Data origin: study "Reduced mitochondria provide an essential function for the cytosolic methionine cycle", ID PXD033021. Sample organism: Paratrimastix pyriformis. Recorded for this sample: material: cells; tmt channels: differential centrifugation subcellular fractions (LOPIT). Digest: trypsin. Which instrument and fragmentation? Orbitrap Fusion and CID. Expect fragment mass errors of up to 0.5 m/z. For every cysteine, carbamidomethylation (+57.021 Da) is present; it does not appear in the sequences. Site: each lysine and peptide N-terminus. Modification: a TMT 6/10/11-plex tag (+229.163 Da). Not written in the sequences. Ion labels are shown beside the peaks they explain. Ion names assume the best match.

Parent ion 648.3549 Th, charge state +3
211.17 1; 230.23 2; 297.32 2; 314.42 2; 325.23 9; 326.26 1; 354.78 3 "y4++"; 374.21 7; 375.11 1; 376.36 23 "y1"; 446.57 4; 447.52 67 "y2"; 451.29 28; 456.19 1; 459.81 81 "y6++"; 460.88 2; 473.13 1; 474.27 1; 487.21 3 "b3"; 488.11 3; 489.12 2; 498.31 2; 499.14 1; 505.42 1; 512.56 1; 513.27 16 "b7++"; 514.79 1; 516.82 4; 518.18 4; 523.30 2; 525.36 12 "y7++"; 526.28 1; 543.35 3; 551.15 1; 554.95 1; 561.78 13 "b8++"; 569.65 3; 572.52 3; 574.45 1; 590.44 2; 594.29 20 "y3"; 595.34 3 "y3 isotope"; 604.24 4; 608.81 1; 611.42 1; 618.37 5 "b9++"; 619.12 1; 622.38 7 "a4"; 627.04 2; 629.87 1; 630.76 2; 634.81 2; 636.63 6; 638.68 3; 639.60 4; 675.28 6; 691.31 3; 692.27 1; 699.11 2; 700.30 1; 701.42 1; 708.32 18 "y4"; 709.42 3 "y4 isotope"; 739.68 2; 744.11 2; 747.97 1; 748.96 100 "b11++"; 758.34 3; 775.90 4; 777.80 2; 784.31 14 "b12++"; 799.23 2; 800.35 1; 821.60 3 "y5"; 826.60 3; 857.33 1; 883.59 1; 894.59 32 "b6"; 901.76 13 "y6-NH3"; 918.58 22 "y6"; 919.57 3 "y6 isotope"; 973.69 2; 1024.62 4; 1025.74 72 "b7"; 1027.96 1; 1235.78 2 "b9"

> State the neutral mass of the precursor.
Evaluating 3 × (m/z − 1.00728) gives 1942.043 Da.

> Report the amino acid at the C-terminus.
Lysine, written K.

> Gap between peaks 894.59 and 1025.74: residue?
Difference 131.15, in line with methionine (M) (residue mass 131.04).

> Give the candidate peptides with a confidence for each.
AEGYPFMPLNFAK, 99%

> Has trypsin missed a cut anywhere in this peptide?
No, none.

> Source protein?
V-type proton ATPase subunit a (PAPYR_10425, A0ABQ8U8U1), residues 785 to 797.

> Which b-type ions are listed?
b3, b6, b7, b8, b9, b11 and b12.

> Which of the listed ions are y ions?
y1, y2, y3, y4, y5, y6 and y7.